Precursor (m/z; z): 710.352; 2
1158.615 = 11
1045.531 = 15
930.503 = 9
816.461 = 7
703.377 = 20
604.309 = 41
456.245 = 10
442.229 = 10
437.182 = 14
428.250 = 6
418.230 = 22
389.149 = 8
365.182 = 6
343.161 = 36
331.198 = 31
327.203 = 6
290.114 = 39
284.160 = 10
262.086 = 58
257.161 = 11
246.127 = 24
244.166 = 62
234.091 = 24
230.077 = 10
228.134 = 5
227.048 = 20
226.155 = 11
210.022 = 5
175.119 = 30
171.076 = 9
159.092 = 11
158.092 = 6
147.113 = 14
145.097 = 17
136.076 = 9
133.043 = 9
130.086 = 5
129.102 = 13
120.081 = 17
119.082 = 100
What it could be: {"TC(cam)LDNLVWSSPK": "near certain, 99%"}
Chemical formula: C62H98N16O20S; Monoisotopic mass: 1418.6864 Da; Bonds covered: 10 of 11
Annotated peaks:
147.11  y1
244.17  y2
331.20  y3
418.23  y4
604.31  y5
703.38  y6
816.46  y7
930.50  y8
1045.53  y9
1158.62  y10
262.09  b2
129.10  y1-H2O
130.09  y1-NH3
226.16  y2-H2O
234.09  a2
228.13  internal NL
230.08  internal DN
327.20  internal NLV
343.16  internal LDN
389.15  internal C(cam)LD
442.23  internal DNLV
456.25  internal LDNL
133.04  Imm-C(cam)
159.09  Imm-W

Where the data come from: Sample origin: Homo sapiens. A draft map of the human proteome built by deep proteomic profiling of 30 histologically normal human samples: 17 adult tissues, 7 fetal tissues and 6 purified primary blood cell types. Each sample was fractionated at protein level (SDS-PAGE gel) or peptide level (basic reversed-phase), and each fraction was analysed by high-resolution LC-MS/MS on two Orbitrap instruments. Sample details: clinical group: histologically normal; time: adult; material: monocytes; extract: basic reversed-phase peptide fractionation; method: basic reversed-phase fractionation, LTQ Orbitrap Velos; fraction: 23. Peptides were fragmented with HCD.